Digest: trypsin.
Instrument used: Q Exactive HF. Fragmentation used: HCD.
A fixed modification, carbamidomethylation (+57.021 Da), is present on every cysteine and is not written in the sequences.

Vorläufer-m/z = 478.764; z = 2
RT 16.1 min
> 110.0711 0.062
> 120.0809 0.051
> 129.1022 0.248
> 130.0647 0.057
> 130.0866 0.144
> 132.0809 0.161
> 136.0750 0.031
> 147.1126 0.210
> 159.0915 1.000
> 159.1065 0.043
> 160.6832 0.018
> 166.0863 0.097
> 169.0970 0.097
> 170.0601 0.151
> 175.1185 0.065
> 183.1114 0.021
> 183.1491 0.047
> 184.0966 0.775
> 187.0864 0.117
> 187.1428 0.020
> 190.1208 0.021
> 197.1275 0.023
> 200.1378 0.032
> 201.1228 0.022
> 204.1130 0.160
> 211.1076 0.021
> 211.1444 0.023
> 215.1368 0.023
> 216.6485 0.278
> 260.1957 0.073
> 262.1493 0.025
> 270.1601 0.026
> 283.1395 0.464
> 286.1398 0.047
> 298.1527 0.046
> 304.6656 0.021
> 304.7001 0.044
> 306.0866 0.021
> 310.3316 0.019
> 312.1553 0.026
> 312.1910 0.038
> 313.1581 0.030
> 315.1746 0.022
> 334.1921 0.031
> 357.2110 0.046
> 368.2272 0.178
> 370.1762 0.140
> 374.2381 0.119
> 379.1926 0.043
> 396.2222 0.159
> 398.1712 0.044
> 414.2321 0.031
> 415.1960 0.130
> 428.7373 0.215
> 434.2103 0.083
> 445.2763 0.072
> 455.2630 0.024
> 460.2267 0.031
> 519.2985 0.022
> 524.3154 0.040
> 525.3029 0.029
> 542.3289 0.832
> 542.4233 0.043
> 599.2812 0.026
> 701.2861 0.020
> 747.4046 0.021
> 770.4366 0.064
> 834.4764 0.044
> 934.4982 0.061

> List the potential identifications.
#1 WK[+100.0160]PANLK	99%

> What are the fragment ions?
y1+ at 147.1126, y2+ at 260.1957, y3+ at 374.2381, y4+ at 445.2763, y5+ at 542.3289, y6+ at 770.4366, b2+ at 415.1960, y1-H2O+ at 129.1022, y1-NH3+ at 130.0866, y3-NH3+ at 357.2110, y5-NH3+ at 525.3029, b2-NH3+ at 398.1712, b4-H2O++ at 283.1395, PA internal at 169.0970, PANL internal at 396.2222, immonium W at 159.0915